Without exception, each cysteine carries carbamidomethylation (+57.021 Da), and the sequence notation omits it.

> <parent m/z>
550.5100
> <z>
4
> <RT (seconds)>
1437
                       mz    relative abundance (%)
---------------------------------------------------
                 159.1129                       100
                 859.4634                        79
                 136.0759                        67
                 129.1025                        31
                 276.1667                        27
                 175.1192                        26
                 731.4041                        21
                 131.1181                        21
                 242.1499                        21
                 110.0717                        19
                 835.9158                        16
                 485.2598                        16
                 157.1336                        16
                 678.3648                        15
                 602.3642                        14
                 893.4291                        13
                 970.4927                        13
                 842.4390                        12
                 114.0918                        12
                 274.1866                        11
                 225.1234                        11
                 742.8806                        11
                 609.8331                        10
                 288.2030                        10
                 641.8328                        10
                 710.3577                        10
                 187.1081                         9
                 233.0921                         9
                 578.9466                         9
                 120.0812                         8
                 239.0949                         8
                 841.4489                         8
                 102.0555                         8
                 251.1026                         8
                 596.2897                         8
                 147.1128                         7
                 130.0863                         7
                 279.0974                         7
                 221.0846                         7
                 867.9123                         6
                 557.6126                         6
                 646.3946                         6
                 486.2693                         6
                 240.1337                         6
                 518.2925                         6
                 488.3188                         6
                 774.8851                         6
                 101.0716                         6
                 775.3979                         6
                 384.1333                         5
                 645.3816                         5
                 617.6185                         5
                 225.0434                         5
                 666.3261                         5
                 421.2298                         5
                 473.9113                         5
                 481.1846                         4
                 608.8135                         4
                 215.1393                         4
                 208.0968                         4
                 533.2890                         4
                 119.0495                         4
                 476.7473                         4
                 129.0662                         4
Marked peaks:
  175.1192 y1
  276.1667 y2
  518.2925 y4
  646.3946 y5
  641.8328 y10(2+)
  710.3577 y11(2+)
  473.9113 y11(3+)
  774.8851 y12(2+)
  867.9123 y14(2+)
  578.9466 y14(3+)
  187.1081 b2
  609.8331 y10-64(2+)
  678.3648 y11-64(2+)
  742.8806 y12-64(2+)
  835.9158 y14-64(2+)
  159.1129 a2
  102.0555 immonium E
  110.0717 immonium H
  120.0812 immonium F
  136.0759 immonium Y
Top candidate: SVYDGEEHGRFM[Oxidation]EKLETR
Assignment confidence: 99%
Modifications: oxidation on M12 | Formula: C93H143N27O33S | Precursor mass error: +2.1 ppm | Organism: Homo sapiens | Residues the ladder does not order: S1-V2, Y3-D4, G5-E6, G9-E13, L15-E16

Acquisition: Sample: Homo sapiens. The sample: material: fibroblast cells; treatment: interleukin 1-beta; extract: nuclear protein fraction; method: data-dependent LC-MS/MS, Q Exactive, label-free. enzyme=trypsin. Dissociation method: HCD.